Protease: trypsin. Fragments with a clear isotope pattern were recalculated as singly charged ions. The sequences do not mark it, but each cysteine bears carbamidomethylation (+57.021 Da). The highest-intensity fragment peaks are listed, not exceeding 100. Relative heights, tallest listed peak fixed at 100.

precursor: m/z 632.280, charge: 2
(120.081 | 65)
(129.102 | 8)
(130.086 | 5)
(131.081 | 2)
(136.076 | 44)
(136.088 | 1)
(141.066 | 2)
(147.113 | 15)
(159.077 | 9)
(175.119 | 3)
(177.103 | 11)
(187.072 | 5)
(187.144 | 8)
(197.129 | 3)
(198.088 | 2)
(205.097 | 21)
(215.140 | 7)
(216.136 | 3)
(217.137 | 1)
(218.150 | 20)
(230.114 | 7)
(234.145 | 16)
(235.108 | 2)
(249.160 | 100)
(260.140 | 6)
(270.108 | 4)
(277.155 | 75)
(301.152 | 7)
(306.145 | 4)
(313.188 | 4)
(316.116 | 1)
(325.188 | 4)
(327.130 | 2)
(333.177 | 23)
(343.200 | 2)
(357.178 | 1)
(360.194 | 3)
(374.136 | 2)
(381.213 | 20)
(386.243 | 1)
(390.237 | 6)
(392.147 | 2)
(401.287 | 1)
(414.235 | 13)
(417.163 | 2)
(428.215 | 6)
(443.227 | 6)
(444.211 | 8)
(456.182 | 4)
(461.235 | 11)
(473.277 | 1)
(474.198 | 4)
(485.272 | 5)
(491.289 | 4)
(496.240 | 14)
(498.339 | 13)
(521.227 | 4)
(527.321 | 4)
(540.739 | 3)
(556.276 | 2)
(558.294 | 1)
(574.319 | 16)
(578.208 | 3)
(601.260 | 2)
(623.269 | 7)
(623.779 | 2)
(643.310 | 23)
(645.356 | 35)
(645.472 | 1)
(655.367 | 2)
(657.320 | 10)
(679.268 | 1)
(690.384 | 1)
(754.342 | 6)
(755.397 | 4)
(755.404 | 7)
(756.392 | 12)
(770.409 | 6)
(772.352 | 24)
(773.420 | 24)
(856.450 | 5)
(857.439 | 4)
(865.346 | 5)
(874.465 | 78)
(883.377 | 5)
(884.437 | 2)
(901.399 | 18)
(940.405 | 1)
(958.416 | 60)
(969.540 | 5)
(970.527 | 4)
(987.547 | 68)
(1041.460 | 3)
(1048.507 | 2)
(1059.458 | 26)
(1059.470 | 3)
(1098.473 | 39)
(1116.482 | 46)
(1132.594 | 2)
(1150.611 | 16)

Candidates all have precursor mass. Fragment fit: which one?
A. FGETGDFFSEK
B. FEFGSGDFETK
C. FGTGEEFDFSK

The answer is C.

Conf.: 99%
Peak identities:
120.081 Imm-F
129.102 y1-H2O
130.086 y1-NH3
147.113 y1
177.103 a2
205.097 b2
216.136 y2-H2O
234.145 y2
306.145 b3
316.116 GEE internal
374.136 EFD-H2O internal
381.213 y3
392.147 EFD internal
417.163 TGEE internal
474.198 b5-H2O
496.240 y4
521.227 y9-H2O(2+)
623.269 p-H2O(2+)
643.310 y5
754.342 y6-H2O
772.352 y6
883.377 y7-H2O
901.399 y7
940.405 y8-H2O
958.416 y8
1041.460 y9-H2O
1059.458 y9
1098.473 y10-H2O
1116.482 y10